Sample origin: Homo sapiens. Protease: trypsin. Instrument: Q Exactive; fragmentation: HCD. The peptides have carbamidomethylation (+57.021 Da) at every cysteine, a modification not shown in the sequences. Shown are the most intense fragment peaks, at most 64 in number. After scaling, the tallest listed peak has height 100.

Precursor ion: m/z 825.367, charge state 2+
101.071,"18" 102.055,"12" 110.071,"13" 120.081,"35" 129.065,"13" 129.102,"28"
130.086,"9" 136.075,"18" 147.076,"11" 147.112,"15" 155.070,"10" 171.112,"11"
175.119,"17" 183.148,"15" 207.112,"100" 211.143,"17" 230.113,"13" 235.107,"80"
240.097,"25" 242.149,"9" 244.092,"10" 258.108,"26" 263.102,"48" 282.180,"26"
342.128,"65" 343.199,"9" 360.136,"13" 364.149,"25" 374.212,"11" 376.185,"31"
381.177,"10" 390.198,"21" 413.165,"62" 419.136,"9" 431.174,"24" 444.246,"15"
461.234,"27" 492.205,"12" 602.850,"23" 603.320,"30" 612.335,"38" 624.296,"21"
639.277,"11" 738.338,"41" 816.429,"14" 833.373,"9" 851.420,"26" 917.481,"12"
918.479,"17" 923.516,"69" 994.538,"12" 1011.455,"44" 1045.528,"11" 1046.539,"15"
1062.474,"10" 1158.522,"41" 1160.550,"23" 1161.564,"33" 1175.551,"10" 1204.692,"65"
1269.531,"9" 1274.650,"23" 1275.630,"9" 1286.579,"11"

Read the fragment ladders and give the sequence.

Precursor at m/z 825.367 and 2+, hence neutral mass 1648.719 Da.

y fragments, read from the C-terminus, starting with one water and one proton (19.018):
y1 147.112: +128.094 = K
y3 390.198: +243.086 = possibly D + Q, or E + N, or G + W (order not shown)
y4 461.234: +71.036 = A
y5 624.296: +163.062 = Y
y6 738.338: +114.042 = N
y7 851.420: +113.082 = L/I
y8 1011.455: +160.035 = C(+57.02)
y9 1158.522: +147.067 = F
y10 1286.579: +128.057 = Q
Spacing between the final y ion and MH+: 363.15 = unidentified residues

Start at 1.007 (a proton) and follow the b series from the N-terminus:
b2 235.107: +234.100 = possibly A + Y, or F + S, or H + P (order not shown)
b3 364.149: +129.042 = E
b4 492.205: +128.056 = Q
b5 639.277: +147.072 = F

Putting the steps together: (234.100 Da)EQFCLNYA(243.086 Da)K. This is not a full sequence. Any L could be I.

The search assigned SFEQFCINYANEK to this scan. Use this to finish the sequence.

- SF: calculated 234.100, observed 234.100
- NE: calculated 243.086, observed 243.086
Peptide mass: 1648.719 Da (calculated).

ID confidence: 99%
Ions assigned:
y1: 147.112
y3: 390.198
y4: 461.234
y5: 624.296
y6: 738.338
y7: 851.420
y8: 1011.455
y9: 1158.522
y10: 1286.579
b2: 235.107
b3: 364.149
b4: 492.205
b5: 639.277
y1-H2O: 129.102
y1-NH3: 130.086
a2: 207.112
Imm-Q: 101.071
Imm-E: 102.055
Imm-F: 120.081
Imm-Y: 136.075